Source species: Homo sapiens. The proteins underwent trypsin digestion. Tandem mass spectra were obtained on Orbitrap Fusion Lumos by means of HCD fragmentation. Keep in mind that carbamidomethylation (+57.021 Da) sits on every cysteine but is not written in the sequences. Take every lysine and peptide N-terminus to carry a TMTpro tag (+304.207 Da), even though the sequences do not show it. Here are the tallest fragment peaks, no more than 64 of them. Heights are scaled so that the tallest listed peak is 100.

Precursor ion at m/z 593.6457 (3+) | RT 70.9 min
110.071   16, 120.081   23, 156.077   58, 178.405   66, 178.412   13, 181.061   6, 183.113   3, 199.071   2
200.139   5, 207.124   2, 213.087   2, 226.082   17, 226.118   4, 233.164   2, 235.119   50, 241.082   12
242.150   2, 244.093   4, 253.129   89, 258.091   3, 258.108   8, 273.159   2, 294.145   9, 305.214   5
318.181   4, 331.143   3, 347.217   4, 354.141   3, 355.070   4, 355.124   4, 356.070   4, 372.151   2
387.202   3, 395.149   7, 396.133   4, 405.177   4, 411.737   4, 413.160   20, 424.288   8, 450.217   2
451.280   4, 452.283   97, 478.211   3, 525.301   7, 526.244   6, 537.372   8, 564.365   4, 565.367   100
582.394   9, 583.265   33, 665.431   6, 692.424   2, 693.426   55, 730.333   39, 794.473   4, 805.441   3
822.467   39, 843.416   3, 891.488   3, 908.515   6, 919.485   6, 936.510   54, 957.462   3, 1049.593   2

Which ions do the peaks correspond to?
156.077 y1
253.129 y2
413.160 y3
526.244 y4
583.265 y5
730.333 y6
843.416 y7
957.462 y8
452.283 b1
565.367 b2
693.426 b3
822.467 b4
936.510 b5
1049.593 b6
235.119 y2-18
395.149 y3-18
805.441 b4-17
919.485 b5-17
424.288 a1
537.372 a2
665.431 a3
794.473 a4
908.515 a5
226.082 EN-18 internal
242.150 IQ internal
244.093 EN internal
258.091 CP internal
258.108 QE internal
318.181 IFG internal
331.143 GIC internal
354.141 QEN-18 internal
372.151 QEN internal
478.211 FGIC internal
110.071 Imm-H
120.081 Imm-F
305.214 tag ion

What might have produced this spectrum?
FIQENIFGICPH 99%

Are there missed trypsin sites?
Zero missed sites.

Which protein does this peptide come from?
Protein disulfide-isomerase A3 (PDIA3, P30101), residues 235 to 246.